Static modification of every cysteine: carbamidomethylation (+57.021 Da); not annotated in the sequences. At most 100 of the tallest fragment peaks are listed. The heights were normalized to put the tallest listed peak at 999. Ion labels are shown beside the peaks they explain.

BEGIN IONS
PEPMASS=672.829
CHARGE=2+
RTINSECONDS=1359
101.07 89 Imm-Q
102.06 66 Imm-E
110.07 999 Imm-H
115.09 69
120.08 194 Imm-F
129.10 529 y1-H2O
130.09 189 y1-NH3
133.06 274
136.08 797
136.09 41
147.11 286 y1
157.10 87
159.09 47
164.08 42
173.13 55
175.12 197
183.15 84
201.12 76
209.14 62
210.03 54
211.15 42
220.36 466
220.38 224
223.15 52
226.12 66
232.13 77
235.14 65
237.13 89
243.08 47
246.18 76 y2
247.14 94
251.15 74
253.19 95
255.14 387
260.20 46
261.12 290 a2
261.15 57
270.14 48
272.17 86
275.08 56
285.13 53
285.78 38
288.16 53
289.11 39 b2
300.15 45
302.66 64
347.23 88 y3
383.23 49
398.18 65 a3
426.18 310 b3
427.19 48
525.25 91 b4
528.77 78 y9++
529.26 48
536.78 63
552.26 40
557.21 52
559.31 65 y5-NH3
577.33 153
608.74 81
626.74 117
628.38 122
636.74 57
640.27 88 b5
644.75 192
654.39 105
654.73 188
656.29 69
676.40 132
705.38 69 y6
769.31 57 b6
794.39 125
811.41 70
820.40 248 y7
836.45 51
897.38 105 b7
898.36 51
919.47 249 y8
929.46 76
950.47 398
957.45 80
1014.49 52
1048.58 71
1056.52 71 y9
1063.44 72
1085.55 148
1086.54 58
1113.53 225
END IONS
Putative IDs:
1) [Delta:H(2)C(2)]-DFHVDEQTTVK (confidence 0.80)
2) another sequence or form (confidence 0.20)

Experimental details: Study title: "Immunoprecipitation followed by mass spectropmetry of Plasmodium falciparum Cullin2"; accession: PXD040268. Sampled organism(s): Plasmodium falciparum 3D7. Recorded for this sample: material: asexual blood-stage parasites (saponin-isolated); extract: anti-HA immunoprecipitate. Proteolytic enzyme: trypsin. Instrument and fragmentation method: Q Exactive HF, HCD.